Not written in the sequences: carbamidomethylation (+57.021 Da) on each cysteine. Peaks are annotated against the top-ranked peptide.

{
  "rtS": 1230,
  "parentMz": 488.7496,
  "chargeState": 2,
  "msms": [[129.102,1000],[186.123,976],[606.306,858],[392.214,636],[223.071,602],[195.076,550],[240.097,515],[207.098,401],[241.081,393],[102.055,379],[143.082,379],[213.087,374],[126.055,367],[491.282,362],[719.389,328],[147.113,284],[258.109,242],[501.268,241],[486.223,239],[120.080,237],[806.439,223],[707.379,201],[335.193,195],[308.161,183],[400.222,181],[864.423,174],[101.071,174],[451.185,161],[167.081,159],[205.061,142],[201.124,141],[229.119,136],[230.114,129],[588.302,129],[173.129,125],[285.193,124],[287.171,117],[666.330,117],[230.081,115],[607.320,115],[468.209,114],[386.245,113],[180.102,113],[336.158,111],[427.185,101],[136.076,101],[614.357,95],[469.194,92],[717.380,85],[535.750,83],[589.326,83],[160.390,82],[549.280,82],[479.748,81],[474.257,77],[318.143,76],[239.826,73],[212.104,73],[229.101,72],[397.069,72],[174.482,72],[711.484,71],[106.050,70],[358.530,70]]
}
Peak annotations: y6+ = 606.306; y4+ = 392.214; b2-H2O+ = 240.097; y2+ = 207.098; b2-NH3+ = 241.081; a1+ = 143.082; y5+ = 491.282; y7+ = 719.389; b2+ = 258.109; b4+ = 486.223; y8+ = 806.439; y3+ = 335.193; internal-DVGK = 400.222; immonium Q = 101.071; a2+ = 230.114; y6-H2O+ = 588.302; internal-VGK = 285.193; internal-GKT = 287.171; b4-H2O+ = 468.209; b4-NH3+ = 469.194; p-H2O++ = 479.748; y5-NH3+ = 474.257; y1+ = 106.050
Ranking:
1. (ac)-QSIDVGKTS [99%]
Molecular formula: C40H69N11O17 | Explained intensity: 42% | Cleavages seen: 8 of 8 | From protein: Adrenodoxin, mitochondrial (FDX1, P10109) | Residues: 176-184 | Neutral mass: 975.485 Da | Order not shown by the fragments: none

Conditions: Source species: Homo sapiens. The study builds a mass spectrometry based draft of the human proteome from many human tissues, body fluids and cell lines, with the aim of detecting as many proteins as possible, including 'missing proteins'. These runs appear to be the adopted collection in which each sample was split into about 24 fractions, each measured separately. Fragmentation | HCD.